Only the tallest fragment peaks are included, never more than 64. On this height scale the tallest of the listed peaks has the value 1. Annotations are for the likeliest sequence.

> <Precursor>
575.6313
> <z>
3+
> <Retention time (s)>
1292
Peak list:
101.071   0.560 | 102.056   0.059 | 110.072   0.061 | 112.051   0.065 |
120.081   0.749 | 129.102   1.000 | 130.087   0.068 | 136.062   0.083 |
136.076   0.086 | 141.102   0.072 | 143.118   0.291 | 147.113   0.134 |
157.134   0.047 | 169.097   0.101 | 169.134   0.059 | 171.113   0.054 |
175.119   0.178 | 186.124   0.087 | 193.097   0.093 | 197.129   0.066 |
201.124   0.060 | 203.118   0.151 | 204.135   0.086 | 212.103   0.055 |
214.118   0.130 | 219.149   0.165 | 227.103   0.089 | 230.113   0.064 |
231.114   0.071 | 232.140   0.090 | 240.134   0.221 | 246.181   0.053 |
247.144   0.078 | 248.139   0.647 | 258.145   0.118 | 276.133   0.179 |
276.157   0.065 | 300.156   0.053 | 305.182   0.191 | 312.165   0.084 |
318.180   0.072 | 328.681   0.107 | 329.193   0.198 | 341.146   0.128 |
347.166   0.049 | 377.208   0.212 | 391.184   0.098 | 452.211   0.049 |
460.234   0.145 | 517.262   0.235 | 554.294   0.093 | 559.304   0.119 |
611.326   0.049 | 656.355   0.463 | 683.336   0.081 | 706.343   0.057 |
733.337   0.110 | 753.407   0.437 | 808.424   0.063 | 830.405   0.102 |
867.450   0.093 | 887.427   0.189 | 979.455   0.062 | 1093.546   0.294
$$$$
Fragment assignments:
Imm-F	120.081
a2	248.139
a1	101.071
y6	656.355
y7	753.407
y10	1093.546
EK-H2O internal	240.134
y7++	377.208
y3	329.193
b2	276.133
y1	175.119
FV-CO internal	219.149
y4	460.234
PEN internal	341.146
y5	559.304
EK internal	258.145
y6++	328.681
y8	867.450
y2	232.140
PE internal	227.103
y3-NH3	312.165
FV internal	247.144
VM internal	231.114
PV internal	197.129
Imm-E	102.056
PV-CO internal	169.134
NP internal	212.103
y11++	611.326
Peptide call: (cam)-AFVEKPENPPVMPGR
Confidence in the match: 0.75

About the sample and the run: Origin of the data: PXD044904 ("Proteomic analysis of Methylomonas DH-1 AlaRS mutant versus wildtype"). The analysed material came from Methylomonas sp. The study asks why a single-point mutation (L219M) in alanyl-tRNA synthetase raises lactate tolerance in the methanotroph Methylomonas sp. DH-1. Whole-cell proteomes of strains carrying wild-type AlaRS or AlaRS L219M were compared under normal growth and lactate stress. The sample: strain: DH-1; material: cells; medium: nitrate mineral salts medium with 20% methane. The digesting enzyme was trypsin. The spectra come from Q Exactive Plus, and fragmentation was by HCD.